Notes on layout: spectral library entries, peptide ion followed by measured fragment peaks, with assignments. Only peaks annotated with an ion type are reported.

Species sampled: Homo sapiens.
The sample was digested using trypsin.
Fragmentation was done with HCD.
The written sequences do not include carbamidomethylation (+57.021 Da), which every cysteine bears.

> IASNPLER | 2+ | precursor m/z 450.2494
70.07 (60) = P immonium | 84.05 (15) = E-H2O immonium | 86.10 (100) = L/I immonium | 87.06 (5) = N immonium | 102.06 (9) = E immonium
112.09 (9) = R-NH3 immonium | 157.13 (19) = a2 | 158.09 (3) = y1-NH3 | 175.12 (26) = y1 | 185.13 (12) = b2
202.08 (5) = int(SN) | 257.65 (4) = y4(2+) | 304.16 (4) = y2 | 514.30 (11) = y4 | 715.38 (10) = y6
786.41 (6) = y7
Match confidence: 0.99

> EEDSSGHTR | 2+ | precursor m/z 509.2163
84.05 (48) = E-H2O immonium | 102.06 (50) = a1 | 110.07 (34) = H immonium | 175.07 (36) = int(SS) | 175.12 (55) = y1
231.10 (79) = a2 | 241.08 (100) = b2-H2O | 259.09 (22) = b2 | 276.17 (64) = y2 | 279.14 (27) = y5(2+)
322.66 (52) = y6(2+) | 356.11 (39) = b3-H2O | 380.17 (31) = y7(2+) | 413.22 (36) = y3 | 470.25 (96) = y4
500.21 (88) = parent-H2O(2+) | 557.28 (90) = y5 | 644.31 (68) = y6 | 759.34 (88) = y7
Match confidence: 0.99

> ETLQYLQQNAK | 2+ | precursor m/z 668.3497
101.07 (44) = Q immonium | 102.06 (27) = a1 | 129.10 (70) = y1-H2O | 130.09 (37) = y1-NH3 | 136.08 (100) = Y immonium
147.11 (58) = y1 | 187.14 (28) = int(TL-CO) | 203.10 (20) = a2 | 213.09 (68) = b2-H2O | 215.14 (21) = int(TL)
231.10 (31) = b2 | 242.15 (67) = int(LQ) | 326.17 (35) = b3-H2O | 332.19 (25) = y3 | 343.20 (23) = int(TLQ)
443.23 (24) = y4-NH3 | 454.23 (24) = b4-H2O | 460.25 (23) = y4 | 571.29 (36) = y5-NH3 | 588.31 (35) = y5
701.40 (61) = y6 | 864.46 (97) = y7 | 975.50 (27) = y8-NH3 | 992.52 (24) = y8
Match confidence: 0.99

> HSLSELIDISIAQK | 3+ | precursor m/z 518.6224
110.07 (64) = H immonium | 129.10 (87) = y1-H2O | 130.09 (51) = y1-NH3 | 147.11 (84) = y1 | 258.14 (30) = y2-NH3
346.21 (44) = y3 | 546.33 (72) = y5 | 554.26 (82) = b5 | 649.33 (30) = b6-H2O | 659.41 (32) = y6
667.34 (100) = b6 | 774.44 (87) = y7 | 895.45 (28) = b8
Match confidence: 0.99

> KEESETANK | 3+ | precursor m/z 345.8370
74.06 (57) = y1(2+) | 84.05 (33) = E-H2O immonium | 84.08 (100) = K-NH3 immonium | 87.06 (14) = N immonium | 102.06 (29) = E immonium
129.10 (60) = y1-H2O | 130.09 (18) = y1-NH3 | 147.11 (41) = y1 | 258.15 (7) = b2 | 261.15 (10) = y2
332.19 (12) = y3
Match confidence: 0.95